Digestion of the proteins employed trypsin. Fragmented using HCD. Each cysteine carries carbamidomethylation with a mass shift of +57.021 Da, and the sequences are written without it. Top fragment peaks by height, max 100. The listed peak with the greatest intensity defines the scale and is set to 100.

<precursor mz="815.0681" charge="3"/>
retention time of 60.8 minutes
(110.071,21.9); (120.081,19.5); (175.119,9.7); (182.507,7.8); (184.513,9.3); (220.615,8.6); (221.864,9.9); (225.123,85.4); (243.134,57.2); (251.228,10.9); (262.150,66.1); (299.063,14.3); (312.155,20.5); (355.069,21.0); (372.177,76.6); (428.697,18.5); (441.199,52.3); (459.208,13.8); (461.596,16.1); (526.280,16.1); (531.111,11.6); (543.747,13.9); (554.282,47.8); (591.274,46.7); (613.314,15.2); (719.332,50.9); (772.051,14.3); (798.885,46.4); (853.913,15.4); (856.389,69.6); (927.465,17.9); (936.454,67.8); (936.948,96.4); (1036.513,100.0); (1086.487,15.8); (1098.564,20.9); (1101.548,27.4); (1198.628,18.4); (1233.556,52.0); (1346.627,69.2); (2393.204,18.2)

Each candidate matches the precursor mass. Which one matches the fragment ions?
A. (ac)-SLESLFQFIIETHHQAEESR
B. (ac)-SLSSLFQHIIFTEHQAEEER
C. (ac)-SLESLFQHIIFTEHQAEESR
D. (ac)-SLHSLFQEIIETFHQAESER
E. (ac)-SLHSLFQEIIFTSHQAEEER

Answer: C, (ac)-SLESLFQHIIFTEHQAEESR.

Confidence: 99%
Fragment ions:
y17(2+): 1036.513
y15(2+)+i: 936.948
b2-H2O: 225.123
b3: 372.177
y7: 856.389
y11: 1346.627
y15(2+): 936.454
y2: 262.150
b2: 243.134
b4-H2O: 441.199
y10: 1233.556
y6: 719.332
b5-H2O: 554.282
y5: 591.274
y13(2+): 798.885
immonium H: 110.071
immonium F: 120.081
y7(2+): 428.697
internal LFQH: 526.280
y9: 1086.487
y14-H2O(2+): 853.913
y19(3+): 772.051
y9(2+): 543.747
b4: 459.208
y1: 175.119